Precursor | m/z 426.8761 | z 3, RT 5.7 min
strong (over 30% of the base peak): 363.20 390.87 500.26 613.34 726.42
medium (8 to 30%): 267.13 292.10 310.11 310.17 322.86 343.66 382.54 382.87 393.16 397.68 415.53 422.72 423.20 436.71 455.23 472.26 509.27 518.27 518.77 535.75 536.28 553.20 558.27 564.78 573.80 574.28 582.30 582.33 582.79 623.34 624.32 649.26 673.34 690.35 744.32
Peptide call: N[+0.9840]QGDHLLHSTR 0.50 or NQ[+0.9840]GDHLLHSTR 0.45
The doubt is over which residue is modified.
From protein: Chaperone protein DnaK (dnaK, P0A6Z0)
Measured neutral mass: 1277.606 Da
Fragment ions (best match): int. GDH = 310.11 | y3 = 363.20 | int. GDHL = 423.20 | y4 = 500.26 | y9-H2O^2 = 509.27 | y9^2 = 518.27 | y9^2 13C = 518.77 | b5 = 553.20 | y10-NH3^2 = 573.80 | y10^2 = 582.30 | y5 = 613.34 | b6-NH3 = 649.26 | y6 = 726.42

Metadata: Source species: Escherichia coli. Sample conditions: material: recombinant protein gel band from in vitro kinase reaction; extract: in-gel trypsin digest. The enzyme used for digestion was trypsin. The measurements were made on timsTOF Pro 2.